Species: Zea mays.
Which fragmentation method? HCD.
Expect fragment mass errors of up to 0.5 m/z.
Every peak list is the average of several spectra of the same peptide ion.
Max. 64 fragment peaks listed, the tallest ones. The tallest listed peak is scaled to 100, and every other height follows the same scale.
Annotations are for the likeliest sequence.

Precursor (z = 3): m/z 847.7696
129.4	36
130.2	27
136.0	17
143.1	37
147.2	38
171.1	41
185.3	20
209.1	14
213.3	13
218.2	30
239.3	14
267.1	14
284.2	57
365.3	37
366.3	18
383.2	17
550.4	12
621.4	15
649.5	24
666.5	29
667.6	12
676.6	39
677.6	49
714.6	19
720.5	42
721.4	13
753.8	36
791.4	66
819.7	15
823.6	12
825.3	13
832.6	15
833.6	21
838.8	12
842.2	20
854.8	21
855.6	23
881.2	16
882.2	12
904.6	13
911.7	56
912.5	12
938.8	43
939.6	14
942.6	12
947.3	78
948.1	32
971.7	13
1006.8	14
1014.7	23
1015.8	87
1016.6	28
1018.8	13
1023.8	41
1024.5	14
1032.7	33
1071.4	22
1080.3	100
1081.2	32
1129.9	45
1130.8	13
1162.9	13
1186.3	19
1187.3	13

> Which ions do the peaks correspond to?
mz,ion
143.1,a2
147.2,y1
171.1,b2
218.2,y2
284.2,b3
365.3,y3
383.2,b4
621.4,a6
649.5,b6
666.5,y6
667.6,y6 iso1
676.6,y12++
677.6,y19+++
720.5,b7
721.4,b7 iso1
753.8,y21+++
791.4,y22+++
819.7,y15++
833.6,b8
854.8,y16++
881.2,b17++
904.6,b9
911.7,y17++
938.8,b18++
947.3,y18++
1015.8,y19++
1023.8,b20-H2O++
1032.7,b20++
1080.3,y20++
1129.9,y21++
1162.9,b22++
1186.3,y22++

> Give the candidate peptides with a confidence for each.
- AVLVEHALANGDAERDVDTSIFAK (confidence 99%)

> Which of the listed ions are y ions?
y1, y2, y3, y6, y12, y15, y16, y17, y18, y19, y20, y21 and y22.

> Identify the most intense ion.
The ion observed at m/z 1080.3 is y20++. It represents the last 20 residues (EHALANGDAERDVDTSIFAK), charge 2+.